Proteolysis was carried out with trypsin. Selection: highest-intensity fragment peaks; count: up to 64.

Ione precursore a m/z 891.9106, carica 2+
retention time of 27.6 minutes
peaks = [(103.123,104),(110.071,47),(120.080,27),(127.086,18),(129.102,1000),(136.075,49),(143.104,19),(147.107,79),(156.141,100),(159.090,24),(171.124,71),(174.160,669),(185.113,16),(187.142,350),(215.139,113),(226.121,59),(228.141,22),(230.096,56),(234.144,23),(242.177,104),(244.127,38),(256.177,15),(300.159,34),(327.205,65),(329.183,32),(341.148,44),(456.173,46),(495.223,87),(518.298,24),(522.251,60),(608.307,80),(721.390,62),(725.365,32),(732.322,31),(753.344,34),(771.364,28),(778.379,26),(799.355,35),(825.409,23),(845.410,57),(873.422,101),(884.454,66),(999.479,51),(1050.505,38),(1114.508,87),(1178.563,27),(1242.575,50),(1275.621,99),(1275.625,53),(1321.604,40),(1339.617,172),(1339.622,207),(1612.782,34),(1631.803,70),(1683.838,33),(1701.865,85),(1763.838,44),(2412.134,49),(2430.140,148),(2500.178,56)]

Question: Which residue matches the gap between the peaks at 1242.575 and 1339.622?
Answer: Gap: 97.047 | Match: proline (P) | Residue mass: 97.053

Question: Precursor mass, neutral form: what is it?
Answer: Subtract 1.00728 from the m/z and multiply the result by 2: 1781.807 Da.

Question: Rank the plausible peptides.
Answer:
* TINDPQDDYLLNM[+15.9949]SK, 99%

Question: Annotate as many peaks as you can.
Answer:
234.144 → y_2
495.223 → y_4
608.307 → y_5
721.390 → y_6
884.454 → y_7
999.479 → y_8
1114.508 → y_9
1242.575 → y_10
1339.622 → y_11
215.139 → b_2
329.183 → b_3
129.102 → y_1-H2O
1050.505 → y_9-CH4SO
1178.563 → y_10-CH4SO
1275.621 → y_11-CH4SO
1321.604 → y_11-H2O
187.142 → a_2
341.148 → internal DPQ
456.173 → internal DPQD
732.322 → internal PQDDYL
136.075 → immonium Y

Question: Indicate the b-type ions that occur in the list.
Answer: b2 and b3.